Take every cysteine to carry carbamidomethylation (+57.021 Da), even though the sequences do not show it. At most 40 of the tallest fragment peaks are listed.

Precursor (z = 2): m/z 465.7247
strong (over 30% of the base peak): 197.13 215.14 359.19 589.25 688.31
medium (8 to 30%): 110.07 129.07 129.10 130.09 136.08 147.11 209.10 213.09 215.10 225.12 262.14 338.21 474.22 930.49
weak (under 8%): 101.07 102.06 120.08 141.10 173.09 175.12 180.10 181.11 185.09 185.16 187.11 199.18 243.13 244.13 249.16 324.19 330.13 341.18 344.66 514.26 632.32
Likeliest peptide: EIVDDPDK (prob. 99%)
Mods: none
Chemical formula: C39H63N9O17
Calculated monoisotopic mass: 929.4342 Da
Mass error: +0.7 ppm
Measured neutral mass: 929.435 Da
Order taken from the database: E1-I2
Identified fragments: 359.19 [y3]; 589.25 [y5]; 688.31 [y6]; 215.14 [a2]; 147.11 [y1]; 474.22 [y4]; 129.10 [y1-H2O]; 130.09 [y1-NH3]; 225.12 [b2-H2O]; 262.14 [y2]; 213.09 [int DP]; 215.10 [int VD]; 341.18 [y3-H2O]; 243.13 [b2]; 102.06 [a1]; 330.13 [int VDD]; 187.11 [int VD-CO]; 344.66 [y6 2+]; 324.19 [b3-H2O]; 244.13 [y2-H2O]; 185.09 [int DP-CO]

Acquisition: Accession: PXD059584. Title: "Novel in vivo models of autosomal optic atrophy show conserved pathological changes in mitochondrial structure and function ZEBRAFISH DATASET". In terms of species, the sample is from Danio rerio. Sample conditions: material: larval heads. Digest: trypsin. Instrument for these spectra: Q Exactive. Where isotope peaks gave a fragment's charge, it was converted to its singly charged m/z.